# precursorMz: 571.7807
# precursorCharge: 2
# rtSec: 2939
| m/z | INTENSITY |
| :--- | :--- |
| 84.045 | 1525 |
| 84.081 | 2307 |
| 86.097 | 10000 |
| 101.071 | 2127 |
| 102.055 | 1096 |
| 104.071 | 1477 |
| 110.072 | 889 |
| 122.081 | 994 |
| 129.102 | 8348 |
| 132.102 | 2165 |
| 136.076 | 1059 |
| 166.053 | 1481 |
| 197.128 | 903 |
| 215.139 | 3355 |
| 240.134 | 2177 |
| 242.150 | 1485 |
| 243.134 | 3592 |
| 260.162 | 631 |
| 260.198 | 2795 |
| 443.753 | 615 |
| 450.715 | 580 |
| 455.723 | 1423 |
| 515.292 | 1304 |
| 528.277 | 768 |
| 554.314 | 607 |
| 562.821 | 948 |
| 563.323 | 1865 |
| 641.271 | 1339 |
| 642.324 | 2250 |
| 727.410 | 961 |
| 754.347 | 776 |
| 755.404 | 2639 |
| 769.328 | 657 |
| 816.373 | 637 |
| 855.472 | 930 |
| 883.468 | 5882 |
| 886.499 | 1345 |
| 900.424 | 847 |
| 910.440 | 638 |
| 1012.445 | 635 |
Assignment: LENM(+15.99)HIEQL
Chance of being right: 99%
Modified residues: oxidation on M4; Chemical formula: C48H79N13O17S; Calculated mass: 1141.5438 Da; Error: +2.7 ppm; Intensity explained: 41%; Bonds covered: 5 of 8; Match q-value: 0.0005; From protein: Nuclear receptor coactivator 7 (NCOA7, Q8NI08); Protein positions: 783-791; Protein's organism: Homo sapiens; Precursor neutral mass: 1141.547 Da
Peak assignments: 84.05 [imm. E-H2O], 86.10 [imm. L/I], 101.07 [imm. Q], 102.06 [imm. E], 110.07 [imm. H], 132.10 [y1], 215.14 [a2], 242.15 [y2-H2O], 243.13 [b2], 260.16 [y2], 450.72 [y7 2+], 641.27 [b5], 754.35 [b6], 900.42 [y7], 1012.45 [y8-NH3]

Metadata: Source species: Homo sapiens. Conditions of this sample: strain: HMy2.C1R transfected with HLA-B*40:02; material: B lymphoblastoid cells; extract: HLA class I-bound peptides (W6/32 immunoaffinity, acid elution). Take into account that no protease digestion was applied to these peptides. Fragmentation: HCD; instrument: Q Exactive.